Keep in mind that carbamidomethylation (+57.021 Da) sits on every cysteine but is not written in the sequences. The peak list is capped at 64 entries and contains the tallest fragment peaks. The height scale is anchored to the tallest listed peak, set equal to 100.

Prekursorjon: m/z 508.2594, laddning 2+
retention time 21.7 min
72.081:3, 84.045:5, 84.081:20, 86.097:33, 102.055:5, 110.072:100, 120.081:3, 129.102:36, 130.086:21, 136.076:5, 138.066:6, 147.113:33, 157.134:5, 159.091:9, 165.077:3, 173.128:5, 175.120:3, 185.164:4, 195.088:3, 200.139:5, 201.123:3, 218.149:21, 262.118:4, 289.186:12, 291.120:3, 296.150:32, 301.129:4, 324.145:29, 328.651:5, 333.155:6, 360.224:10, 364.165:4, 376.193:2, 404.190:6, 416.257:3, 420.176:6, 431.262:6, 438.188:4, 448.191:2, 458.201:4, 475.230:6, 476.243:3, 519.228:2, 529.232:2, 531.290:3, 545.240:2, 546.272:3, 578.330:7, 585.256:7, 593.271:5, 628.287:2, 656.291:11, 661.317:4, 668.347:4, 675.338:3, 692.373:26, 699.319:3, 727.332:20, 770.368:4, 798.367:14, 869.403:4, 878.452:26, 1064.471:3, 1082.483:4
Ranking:
  HWNFAAAAK	99%
Mods: none; Calculated mass: 1014.5035 Da; Mass error: +0.7 ppm; Matched intensity: 77%; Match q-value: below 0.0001; Source protein: Peptidase M20 dimerisation domain-containing protein (SMACR_06937, A0A8S8ZS56); Protein positions: 447-455; Species: Sordaria macrospora
What each peak is:
- 147.113: y1+ +K
- 218.149: y2+ +A
- 289.186: y3+ +A
- 360.224: y4+ +A
- 431.262: y5+ +A
- 578.330: y6+ +F
- 692.373: y7+ +N
- 878.452: y8+ +W
- 324.145: b2+ +HW
- 438.188: b3+ +N
- 585.256: b4+ +F
- 656.291: b5+ +A
- 328.651: b5++
- 727.332: b6+ +A
- 364.165: b6++
- 798.367: b7+ +A
- 869.403: b8+ +A
- 129.102: y1-H2O+
- 130.086: y1-NH3+
- 200.139: y2-H2O+
- 201.123: y2-NH3+
- 420.176: b3-H2O+
- 296.150: a2+
- 770.368: a7+
- 262.118: internal-NF
- 301.129: internal-WN
- 333.155: internal-NFA
- 404.190: internal-NFAA
- 84.081: Imm-K-NH3
- 110.072: Imm-H
- 120.081: Imm-F
- 159.091: Imm-W

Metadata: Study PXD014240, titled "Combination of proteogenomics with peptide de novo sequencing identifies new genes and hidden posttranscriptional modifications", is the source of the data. Species sampled: Sordaria macrospora. Experimental condition: strain: R19027 (wild type); genotype: wild type; genome: PRJNA391581; material: mycelium; time: 7 days; medium: BMM liquid medium; method: trypsin digestion, pH 8. The digesting enzyme was trypsin.